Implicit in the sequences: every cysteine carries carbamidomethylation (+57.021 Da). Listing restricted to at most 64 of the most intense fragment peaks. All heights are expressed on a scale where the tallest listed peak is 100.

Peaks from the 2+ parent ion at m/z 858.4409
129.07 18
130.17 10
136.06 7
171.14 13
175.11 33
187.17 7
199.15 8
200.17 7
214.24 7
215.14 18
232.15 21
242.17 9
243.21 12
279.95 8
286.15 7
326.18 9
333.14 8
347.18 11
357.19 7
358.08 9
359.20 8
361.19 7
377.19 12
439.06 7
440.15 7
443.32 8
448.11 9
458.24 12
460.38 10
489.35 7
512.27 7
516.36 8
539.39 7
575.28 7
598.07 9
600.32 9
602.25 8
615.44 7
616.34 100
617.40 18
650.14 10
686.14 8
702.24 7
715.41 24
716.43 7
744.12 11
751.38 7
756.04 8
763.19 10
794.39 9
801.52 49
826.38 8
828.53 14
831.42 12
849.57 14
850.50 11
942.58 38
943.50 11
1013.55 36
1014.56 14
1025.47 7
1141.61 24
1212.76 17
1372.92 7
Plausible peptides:
* EITCAQANLVPATATR, probability 0.99
Modified residues: only the fixed ones; Chemical formula: C71H122N22O25S; Precursor mass error: +0.0 ppm; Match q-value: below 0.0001; Measured neutral mass: 1714.867 Da
Fragment annotation: y1 175.11 | a2 215.14 | b2 243.21 | b3-H2O 326.18 | y3 347.18 | y4 448.11 | b5 575.28 | y12-H2O++ 598.07 | y6 616.34 | y6 isotope 617.40 | b6-NH3 686.14 | y7 715.41 | y7 isotope 716.43 | y15++ 794.39 | y8 828.53 | precursor-H2O++ 849.57 | y9 942.58 | y9 isotope 943.50 | y10 1013.55 | y10 isotope 1014.56 | y11 1141.61 | y12 1212.76

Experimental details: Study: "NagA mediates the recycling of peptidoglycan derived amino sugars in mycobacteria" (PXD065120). The sample material stems from Mycolicibacterium smegmatis. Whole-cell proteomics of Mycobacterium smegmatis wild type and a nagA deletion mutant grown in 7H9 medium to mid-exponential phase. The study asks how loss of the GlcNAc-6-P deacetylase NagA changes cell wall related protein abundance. Sample conditions: material: whole cells; medium: Middlebrook 7H9; time: mid-exponential phase (OD600 0.8); genotype: nagA deletion mutant. Protein cleavage by trypsin. The instrument used was Orbitrap Fusion. Expect fragment mass errors of up to 0.5 m/z.